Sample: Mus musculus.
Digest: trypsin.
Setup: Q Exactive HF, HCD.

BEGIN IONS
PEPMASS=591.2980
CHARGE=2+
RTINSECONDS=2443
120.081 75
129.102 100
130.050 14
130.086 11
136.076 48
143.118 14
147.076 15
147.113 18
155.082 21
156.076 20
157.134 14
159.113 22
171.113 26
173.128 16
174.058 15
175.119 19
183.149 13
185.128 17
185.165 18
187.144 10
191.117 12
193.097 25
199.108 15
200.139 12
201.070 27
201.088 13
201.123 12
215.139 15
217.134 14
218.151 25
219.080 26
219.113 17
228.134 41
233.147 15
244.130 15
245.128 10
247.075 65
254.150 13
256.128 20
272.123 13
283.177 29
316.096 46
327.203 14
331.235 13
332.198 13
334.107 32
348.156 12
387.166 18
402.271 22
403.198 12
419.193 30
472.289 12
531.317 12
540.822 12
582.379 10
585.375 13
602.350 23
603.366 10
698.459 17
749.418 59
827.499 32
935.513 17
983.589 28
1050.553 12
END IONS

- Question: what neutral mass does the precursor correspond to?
  1180.581 Da, which is the difference m/z − 1.00728 multiplied by 2.

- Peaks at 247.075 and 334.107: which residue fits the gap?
  The difference is 87.032, which corresponds to serine (S), residue mass 87.032.

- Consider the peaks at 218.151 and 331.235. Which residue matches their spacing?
  For a gap of 113.084, the match is leucine or isoleucine (L/I), with residue mass 113.084.

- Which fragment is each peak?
  immonium F (120.081), y1-H2O+ (129.102), y1-NH3+ (130.086), y1+ (147.113), y2-H2O+ (200.139), y2-NH3+ (201.123), y2+ (218.151), a2+ (219.080), b2+ (247.075), internal-AEA (272.123), b3-H2O+ (316.096), y3+ (331.235), b3+ (334.107), internal-FAE (348.156), y4+ (402.271), internal-FAEA (419.193), y5+ (531.317), y6+ (602.350), y7+ (749.418), y9+ (935.513), y10+ (1050.553)

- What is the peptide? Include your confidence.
  MDSVFAEAIAK (very high)

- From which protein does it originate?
  Peroxisomal bifunctional enzyme (Ehhadh, Q9DBM2), residues 207 to 217.

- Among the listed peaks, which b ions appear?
  b2 and b3.